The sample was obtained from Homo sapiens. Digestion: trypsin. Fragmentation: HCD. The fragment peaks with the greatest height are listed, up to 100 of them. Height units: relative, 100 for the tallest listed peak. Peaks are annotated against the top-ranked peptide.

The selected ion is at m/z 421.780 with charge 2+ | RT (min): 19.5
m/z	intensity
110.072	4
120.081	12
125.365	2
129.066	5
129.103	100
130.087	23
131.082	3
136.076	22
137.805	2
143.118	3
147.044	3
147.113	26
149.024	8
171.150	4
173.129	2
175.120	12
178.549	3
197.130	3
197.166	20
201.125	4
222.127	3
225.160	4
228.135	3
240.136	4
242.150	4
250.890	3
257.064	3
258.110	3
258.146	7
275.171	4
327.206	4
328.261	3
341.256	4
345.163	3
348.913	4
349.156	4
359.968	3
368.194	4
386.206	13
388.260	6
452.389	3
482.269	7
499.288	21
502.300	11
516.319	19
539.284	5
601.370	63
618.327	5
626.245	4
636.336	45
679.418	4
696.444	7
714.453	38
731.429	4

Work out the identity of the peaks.
y1-H2O	129.103
y1-NH3	130.087
y1	147.113
b2-NH3	225.160
y2-NH3	258.146
y2	275.171
internal IVN	327.206
b3	341.256
y3	388.260
y4	502.300
y5	601.370
b6-NH3	679.418
b6	696.444
y6	714.453

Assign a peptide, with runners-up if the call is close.
KIVNLQK
Assignment confidence: 98%

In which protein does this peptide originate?
A-kinase anchor protein 9 (AKAP9, Q99996), residues 2539 to 2545 (shared; other genes: 1).